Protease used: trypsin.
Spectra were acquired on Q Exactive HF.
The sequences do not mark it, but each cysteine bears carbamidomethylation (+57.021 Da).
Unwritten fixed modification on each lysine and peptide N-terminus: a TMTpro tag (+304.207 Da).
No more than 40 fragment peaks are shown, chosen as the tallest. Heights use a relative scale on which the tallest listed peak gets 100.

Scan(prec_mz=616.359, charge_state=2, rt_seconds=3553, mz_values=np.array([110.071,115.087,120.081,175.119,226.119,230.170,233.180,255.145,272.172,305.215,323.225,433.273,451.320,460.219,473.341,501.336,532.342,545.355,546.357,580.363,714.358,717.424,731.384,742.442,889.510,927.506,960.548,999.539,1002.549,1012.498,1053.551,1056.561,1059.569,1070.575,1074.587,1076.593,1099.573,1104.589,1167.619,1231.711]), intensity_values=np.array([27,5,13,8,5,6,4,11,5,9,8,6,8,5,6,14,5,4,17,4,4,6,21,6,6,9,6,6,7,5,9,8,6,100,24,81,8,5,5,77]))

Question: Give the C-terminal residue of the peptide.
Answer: Arginine, symbol R.

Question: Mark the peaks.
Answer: 175.119 is y1 +R; 272.172 is y2 +P; 731.384 is y7; 501.336 is b2 +PV; 742.442 is b5 +PSG; 889.510 is b6 +F; 960.548 is b7 +A; 255.145 is y2-NH3; 714.358 is y7-NH3; 473.341 is a2; 1231.711 is precursor; 120.081 is imm. F; 305.215 is intact tag

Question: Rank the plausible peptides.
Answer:
#1 PVPSGFAPR: firm, 99%